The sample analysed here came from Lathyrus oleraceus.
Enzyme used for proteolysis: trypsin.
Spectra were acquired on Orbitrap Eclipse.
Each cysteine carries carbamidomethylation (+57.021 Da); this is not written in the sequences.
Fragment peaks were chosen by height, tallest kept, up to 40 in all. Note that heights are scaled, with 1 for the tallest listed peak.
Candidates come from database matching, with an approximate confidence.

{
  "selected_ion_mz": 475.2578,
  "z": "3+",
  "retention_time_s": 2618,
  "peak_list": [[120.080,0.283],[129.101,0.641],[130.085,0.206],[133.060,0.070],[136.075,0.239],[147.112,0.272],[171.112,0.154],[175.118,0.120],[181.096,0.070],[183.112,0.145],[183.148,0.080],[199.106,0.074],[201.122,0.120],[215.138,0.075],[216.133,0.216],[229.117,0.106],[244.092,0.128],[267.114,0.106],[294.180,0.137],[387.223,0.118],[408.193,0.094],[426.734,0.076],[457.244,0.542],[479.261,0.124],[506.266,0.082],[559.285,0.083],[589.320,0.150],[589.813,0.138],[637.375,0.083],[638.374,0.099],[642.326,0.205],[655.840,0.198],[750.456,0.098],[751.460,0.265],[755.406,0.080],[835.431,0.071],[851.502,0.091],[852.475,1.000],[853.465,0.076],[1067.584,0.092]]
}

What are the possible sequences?
1) LDQSKPIYNAFK - 99%

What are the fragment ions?
imm(F) 120.08, y1-H2O 129.10, y1-NH3 130.09, imm(Y) 136.08, y1 147.11, y3^2 183.11, a2 201.12, int SK 216.13, b2 229.12, int DQ 244.09, y2 294.18, y7^2 426.73, y4 479.26, int PIYNA 559.29, y10-H2O^2 589.32, y10-NH3^2 589.81, y5 642.33, y11^2 655.84, y6 755.41, y7-NH3 835.43, y9 1067.58

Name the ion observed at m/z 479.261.
m/z 479.261 is assigned as y4, that is, the last 4 residues (NAFK), charge 1+.

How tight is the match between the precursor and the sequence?
Calculation gives m/z 475.2575, hence an error of +0.6 ppm.